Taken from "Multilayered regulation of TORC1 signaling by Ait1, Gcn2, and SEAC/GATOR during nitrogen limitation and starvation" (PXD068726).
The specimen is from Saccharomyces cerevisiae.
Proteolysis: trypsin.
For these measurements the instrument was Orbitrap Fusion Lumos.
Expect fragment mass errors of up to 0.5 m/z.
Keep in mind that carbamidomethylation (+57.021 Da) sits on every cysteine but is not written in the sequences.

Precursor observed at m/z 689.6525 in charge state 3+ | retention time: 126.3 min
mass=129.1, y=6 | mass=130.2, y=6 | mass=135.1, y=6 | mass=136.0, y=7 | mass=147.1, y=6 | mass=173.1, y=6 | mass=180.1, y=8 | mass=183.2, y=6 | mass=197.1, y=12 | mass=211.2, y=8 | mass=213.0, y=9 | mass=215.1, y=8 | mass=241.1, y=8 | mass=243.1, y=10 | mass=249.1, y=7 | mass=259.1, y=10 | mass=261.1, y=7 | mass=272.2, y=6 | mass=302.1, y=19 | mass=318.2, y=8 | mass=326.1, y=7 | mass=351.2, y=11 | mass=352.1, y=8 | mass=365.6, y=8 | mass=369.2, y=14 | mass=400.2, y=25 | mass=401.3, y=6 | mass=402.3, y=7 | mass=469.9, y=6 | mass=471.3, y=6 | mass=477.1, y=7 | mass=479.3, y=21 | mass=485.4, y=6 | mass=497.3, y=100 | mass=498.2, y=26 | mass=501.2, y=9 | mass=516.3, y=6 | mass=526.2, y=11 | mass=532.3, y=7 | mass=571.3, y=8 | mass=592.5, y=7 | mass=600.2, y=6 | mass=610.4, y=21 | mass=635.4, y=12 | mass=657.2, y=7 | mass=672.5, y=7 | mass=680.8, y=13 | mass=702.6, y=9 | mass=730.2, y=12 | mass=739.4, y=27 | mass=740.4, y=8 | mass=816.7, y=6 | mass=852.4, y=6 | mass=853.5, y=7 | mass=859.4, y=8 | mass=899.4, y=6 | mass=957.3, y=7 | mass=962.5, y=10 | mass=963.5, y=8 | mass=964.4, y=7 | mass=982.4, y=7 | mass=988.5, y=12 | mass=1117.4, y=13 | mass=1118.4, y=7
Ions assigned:
147.1 → y1 +K
400.2 → y4 +PGV
497.3 → y5 +P
249.1 → y5(2+)
610.4 → y6 +L
739.4 → y7 +E
852.4 → y8 +I
261.1 → b2 +LM[Oxidation]
318.2 → b3 +G
532.3 → b5 +VD
957.3 → b8 +S[Phospho]EE
129.1 → y1-H2O
243.1 → b2-H2O
730.2 → b7-H3PO4
859.4 → b8-H3PO4
988.5 → b9-H3PO4
1117.4 → b10-H3PO4
680.8 → b12-H3PO4(2+)
479.3 → y5-H2O or b8(2+)
401.3 → y4 M+1
498.2 → y5 M+1
740.4 → y7 M+1
1118.4 → b10-H3PO4 M+1
Best candidate: LM[Oxidation]GVDS[Phospho]EEEEIELPPGVK
Confidence in the match: secure
Modifications: oxidation on M2 and phosphorylation on S6 | Calculated mass: 2065.9167 Da | Mass error: +9.2 ppm | From protein: Vacuolar transporter chaperone complex subunit 2 (VTC2, P43585) | Residues: 652-669 | Organism: Saccharomyces cerevisiae